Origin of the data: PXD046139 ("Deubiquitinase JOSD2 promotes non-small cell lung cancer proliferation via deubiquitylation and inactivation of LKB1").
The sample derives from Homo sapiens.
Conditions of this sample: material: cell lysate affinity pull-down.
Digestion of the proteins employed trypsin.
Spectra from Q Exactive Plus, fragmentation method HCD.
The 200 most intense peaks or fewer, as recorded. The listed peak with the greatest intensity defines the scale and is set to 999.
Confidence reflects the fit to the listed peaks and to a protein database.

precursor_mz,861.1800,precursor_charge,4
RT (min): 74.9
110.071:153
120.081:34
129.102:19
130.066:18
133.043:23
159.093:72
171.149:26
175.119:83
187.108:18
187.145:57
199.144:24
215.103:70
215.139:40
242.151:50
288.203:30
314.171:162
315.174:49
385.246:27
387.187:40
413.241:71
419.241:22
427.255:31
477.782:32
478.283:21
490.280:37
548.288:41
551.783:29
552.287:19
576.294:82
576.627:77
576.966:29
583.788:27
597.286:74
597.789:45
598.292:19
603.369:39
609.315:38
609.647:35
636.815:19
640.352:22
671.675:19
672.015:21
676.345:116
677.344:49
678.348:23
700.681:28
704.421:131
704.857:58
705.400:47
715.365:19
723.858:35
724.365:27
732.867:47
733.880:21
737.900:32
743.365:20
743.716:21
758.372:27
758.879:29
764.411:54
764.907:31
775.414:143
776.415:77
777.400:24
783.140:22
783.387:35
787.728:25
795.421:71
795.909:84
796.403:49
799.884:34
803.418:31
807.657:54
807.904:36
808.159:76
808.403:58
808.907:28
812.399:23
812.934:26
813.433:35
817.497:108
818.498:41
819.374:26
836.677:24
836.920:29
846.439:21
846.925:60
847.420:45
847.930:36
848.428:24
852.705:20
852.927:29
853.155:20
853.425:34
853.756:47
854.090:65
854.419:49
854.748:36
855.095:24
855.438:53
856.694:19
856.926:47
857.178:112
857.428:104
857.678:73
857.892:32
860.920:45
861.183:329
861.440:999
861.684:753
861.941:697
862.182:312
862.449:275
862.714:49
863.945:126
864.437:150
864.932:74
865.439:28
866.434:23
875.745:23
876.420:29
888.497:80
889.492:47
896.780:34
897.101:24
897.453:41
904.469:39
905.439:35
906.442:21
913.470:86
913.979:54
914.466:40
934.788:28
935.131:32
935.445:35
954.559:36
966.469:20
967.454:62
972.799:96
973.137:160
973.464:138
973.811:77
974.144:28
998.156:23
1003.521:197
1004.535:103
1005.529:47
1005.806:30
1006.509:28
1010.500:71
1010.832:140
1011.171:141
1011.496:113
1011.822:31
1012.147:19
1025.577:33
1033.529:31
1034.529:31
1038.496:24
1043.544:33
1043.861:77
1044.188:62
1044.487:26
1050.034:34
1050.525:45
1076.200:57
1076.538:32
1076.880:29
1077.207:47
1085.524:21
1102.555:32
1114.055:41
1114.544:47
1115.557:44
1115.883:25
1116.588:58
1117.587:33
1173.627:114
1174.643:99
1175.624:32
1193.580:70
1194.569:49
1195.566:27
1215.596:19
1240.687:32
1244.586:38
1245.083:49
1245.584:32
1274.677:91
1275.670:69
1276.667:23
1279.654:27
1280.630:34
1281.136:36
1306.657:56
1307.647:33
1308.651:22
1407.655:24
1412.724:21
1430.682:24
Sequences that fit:
- VDVVLNDGAPNVGASWVHDAYSQAHLTLMALR + a sodium ion in place of a proton (+21.982 Da) (site open)	0.90
Source protein: pre-rRNA 2'-O-ribose RNA methyltransferase FTSJ3 (FTSJ3, Q8IY81); Protein positions: 111-142; Organism: Homo sapiens; Precursor neutral mass: 3440.691 Da
Annotation: imm. H (110.071), imm. W (159.093), y1 (175.119), a2 (187.108), b2 (215.103), y2 (288.203), b3 (314.171), b3 isotope (315.174), a4 (385.246), b4 (413.241), DVVL internal (427.255), y8 2+ (477.782), y8 2+ isotope (478.283), y4 (490.280), y15 3+ (576.294), y15 3+ isotope (576.627), y15 3+ 2nd isotope (576.966), y5 (603.369), y16 3+ (609.315), y16 3+ isotope (609.647), y6 (704.421), y13 2+ (737.900), y14 2+ (795.421), y30 4+ (807.657), y30 4+ isotope (807.904), y30 4+ 2nd isotope (808.159), y30 4+ 3rd isotope (808.403), y7 (817.497), y7 isotope (818.498), y23 3+ (846.439), y15-NH3 2+ (855.438), parent-H2O 4+ (856.694), parent-NH3 4+ (856.926), parent-NH3 4+ isotope (857.178), parent-NH3 4+ 2nd isotope (857.428), parent-NH3 4+ 3rd isotope (857.678), parent 4+ (861.183), parent 4+ isotope (861.440), parent 4+ 2nd isotope (861.684), parent 4+ 3rd isotope (861.941), y15 2+ (863.945), b25 3+ (875.745), y16-H2O 2+ (904.469), b9 (905.439), b9 isotope (906.442), y16 2+ (913.470), y16 2+ isotope (913.979), y26 3+ (934.788), y8 (954.559), y27 3+ (972.799), y27 3+ isotope (973.137), y27 3+ 2nd isotope (973.464), y17 2+ (1006.509), y28 3+ (1010.500), y28 3+ isotope (1010.832), y28 3+ 2nd isotope (1011.171), y9 (1025.577), y18 2+ (1050.034), y20 2+ (1114.055), b12 (1215.596), y11 (1240.687), b24 2+ (1244.586), b24 2+ isotope (1245.083), b24 2+ 2nd isotope (1245.584), b15 (1430.682)